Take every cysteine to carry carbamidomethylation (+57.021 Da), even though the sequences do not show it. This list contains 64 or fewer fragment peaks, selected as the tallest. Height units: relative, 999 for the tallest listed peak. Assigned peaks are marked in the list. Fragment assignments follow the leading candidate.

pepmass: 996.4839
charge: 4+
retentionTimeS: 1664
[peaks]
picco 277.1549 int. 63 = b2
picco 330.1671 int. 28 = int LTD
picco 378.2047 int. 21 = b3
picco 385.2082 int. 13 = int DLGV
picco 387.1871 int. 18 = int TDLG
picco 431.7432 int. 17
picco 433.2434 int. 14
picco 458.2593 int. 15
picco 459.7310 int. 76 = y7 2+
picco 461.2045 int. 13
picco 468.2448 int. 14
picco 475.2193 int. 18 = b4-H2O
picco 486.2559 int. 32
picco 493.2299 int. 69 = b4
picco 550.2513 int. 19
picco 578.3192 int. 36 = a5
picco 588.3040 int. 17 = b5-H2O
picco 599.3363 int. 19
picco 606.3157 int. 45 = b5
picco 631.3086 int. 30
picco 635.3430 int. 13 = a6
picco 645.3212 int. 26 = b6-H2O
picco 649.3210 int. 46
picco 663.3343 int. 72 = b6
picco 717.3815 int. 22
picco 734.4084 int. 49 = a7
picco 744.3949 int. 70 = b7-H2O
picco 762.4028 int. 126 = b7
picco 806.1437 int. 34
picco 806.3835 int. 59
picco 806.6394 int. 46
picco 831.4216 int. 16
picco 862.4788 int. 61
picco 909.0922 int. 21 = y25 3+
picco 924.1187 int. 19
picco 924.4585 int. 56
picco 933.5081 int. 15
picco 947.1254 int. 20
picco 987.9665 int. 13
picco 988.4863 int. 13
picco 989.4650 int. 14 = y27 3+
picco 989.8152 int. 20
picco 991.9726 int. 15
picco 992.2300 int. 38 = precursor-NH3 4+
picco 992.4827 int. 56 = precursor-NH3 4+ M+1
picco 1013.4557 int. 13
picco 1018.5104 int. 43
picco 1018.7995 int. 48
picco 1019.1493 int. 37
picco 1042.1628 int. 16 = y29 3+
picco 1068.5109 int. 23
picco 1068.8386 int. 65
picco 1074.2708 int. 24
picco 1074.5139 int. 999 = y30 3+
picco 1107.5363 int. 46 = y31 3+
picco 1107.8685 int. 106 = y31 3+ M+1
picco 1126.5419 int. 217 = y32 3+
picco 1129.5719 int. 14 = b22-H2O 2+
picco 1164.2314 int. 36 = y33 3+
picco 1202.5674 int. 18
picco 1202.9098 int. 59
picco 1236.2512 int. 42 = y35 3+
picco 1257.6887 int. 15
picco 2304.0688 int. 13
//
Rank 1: YLTDLGVPASQLGTVGYGETRPVNSASSEDAWSENRR
P(correct): 0.90
Chemical formula: C170H264N50O61 | Calculated mass: 3981.9093 Da | Precursor mass error: -0.7 ppm | Intensity explained: 71% | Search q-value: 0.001 | Species: Myxococcus xanthus | Observed mass: 3981.906 Da

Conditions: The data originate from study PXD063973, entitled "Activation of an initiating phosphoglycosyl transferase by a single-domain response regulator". organism=Myxococcus xanthus DK 1622. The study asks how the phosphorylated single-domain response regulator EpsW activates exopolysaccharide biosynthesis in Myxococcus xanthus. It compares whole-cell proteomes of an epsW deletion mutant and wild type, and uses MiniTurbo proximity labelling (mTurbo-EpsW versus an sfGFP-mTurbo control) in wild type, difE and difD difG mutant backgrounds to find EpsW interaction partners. Protein cleavage by trypsin. MS/MS on Orbitrap Exploris 480, fragmentation by HCD.